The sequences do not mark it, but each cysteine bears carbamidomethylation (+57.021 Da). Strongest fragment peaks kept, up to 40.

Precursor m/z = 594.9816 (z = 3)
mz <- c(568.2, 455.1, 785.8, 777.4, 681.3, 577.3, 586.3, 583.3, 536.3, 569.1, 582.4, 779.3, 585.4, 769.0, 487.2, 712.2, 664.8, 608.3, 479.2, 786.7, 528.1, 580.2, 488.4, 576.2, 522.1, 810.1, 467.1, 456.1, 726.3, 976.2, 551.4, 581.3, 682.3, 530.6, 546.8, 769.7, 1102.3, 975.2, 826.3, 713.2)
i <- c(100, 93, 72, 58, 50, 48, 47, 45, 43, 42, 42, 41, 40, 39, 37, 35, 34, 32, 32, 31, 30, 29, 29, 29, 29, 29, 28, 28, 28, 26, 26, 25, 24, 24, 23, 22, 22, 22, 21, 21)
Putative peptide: LVEADALNM(ox)EIIPNPK
Confidence: 99%
Theoretical neutral mass: 1781.9233 Da | Error: -0.2 ppm | Share of listed intensity explained: 47% | Bonds covered: 8 of 15 | Source protein: UTP--glucose-1-phosphate uridylyltransferase (KP509_39G026800, A0A8T2PZY5) | Residues: 312-327 | Precursor neutral mass: 1781.923 Da
Peaks accounted for: 455.1 (y4); 456.1 (y4 isotope); 479.2 (y8++); 487.2 (b9++); 528.1 (b5); 536.3 (y9++); 568.2 (y5); 569.1 (y5 isotope); 608.3 (b11++); 664.8 (b12++); 681.3 (y6); 682.3 (y6 isotope); 712.2 (b7); 785.8 (y14++); 826.3 (b8); 1102.3 (b10)

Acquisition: The sample analysed here came from Ceratopteris richardii. Protease for the digest: trypsin. Spectra from Orbitrap Fusion. Fragments were measured at unit resolution, so match them within 0.5 m/z.